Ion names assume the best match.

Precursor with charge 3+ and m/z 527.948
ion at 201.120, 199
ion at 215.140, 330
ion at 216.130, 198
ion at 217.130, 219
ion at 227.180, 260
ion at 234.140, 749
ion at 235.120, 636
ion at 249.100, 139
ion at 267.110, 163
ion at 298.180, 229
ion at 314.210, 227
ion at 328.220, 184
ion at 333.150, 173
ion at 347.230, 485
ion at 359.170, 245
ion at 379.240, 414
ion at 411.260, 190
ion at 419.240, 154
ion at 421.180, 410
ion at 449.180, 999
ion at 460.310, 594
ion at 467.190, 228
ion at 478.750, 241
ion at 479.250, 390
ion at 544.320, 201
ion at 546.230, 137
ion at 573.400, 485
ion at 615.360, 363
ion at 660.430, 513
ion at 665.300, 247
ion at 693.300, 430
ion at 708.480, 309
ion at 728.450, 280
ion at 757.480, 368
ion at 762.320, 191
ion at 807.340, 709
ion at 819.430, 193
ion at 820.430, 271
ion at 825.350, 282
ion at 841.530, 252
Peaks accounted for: 347.230 is y3 +LSK, 460.310 is y4 +L, 573.400 is y5 +I, 660.430 is y6 +S, 757.480 is y7 +P, 379.240 is y7(2+), 467.190 is b4, 825.350 is b7 +PFN, 216.130 is y2-H2O, 449.180 is b4-H2O, 546.230 is b5-H2O, 693.300 is b6-H2O, 807.340 is b7-H2O, 235.120 is internal HP, 249.100 is internal EH-H2O, 267.110 is internal EH, 314.210 is internal SIL, 359.170 is internal PFN, 411.260 is internal PSIL
Best candidate: EAEHPFNPSILLSK (confidence 90%)
PTMs: none
Formula: C72H112N18O22
Matched intensity: 56%
Cleavages seen: 6 of 13
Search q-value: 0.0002
Taxon: Rattus norvegicus

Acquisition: Origin (species): Rattus norvegicus. Proteins were cut into peptides with trypsin. The mass spectrometer used for acquisition was Q Exactive HF-X.